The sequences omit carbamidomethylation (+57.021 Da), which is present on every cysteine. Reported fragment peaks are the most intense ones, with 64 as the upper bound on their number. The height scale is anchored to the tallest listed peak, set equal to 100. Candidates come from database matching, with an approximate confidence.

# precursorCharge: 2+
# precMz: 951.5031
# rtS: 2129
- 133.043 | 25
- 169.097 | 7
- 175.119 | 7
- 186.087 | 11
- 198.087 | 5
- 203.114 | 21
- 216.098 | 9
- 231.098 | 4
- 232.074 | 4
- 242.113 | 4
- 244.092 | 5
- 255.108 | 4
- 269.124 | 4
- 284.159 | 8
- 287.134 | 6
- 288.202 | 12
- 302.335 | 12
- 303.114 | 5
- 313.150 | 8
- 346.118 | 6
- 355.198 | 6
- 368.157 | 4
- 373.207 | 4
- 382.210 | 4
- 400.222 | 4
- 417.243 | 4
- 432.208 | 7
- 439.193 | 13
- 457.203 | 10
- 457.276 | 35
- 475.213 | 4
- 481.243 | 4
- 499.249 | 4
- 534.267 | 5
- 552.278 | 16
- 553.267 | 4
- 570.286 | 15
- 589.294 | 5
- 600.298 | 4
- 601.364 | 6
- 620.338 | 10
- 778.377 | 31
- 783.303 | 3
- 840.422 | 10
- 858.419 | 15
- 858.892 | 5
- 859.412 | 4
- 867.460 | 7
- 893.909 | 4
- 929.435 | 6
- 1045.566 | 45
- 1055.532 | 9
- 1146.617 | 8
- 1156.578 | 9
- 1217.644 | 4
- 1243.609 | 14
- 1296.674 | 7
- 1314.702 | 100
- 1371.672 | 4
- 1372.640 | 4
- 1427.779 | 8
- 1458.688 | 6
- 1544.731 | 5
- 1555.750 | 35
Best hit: ASQSTLPATPGGTLYPGGVK
Chance of being right: 90%
Theoretical neutral mass: 1900.9894 Da | Explained intensity: 41% | Cleavages seen: 8 of 19
What each peak is: internal-GGT-H2O 198.087, internal-GGT 216.098, b3-H2O 269.124, b3 287.134, internal-TPGG 313.150, b5-H2O 457.203, y5 457.276, b5 475.213, b6-H2O 570.286, internal-PGGTLY 589.294, y6 620.338, y11 1045.566, y12 1146.617, y13 1217.644, y14 1314.702, y15 1427.779

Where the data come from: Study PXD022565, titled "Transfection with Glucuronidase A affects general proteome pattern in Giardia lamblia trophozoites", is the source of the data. In terms of species, the sample is from Giardia duodenalis assemblage B. Sample details: strain: WBC6; material: trophozoites; genotype: wild type (untransfected); medium: modified TYI-S-33. Protein cleavage by trypsin. Spectra were recorded on Q Exactive HF using HCD fragmentation.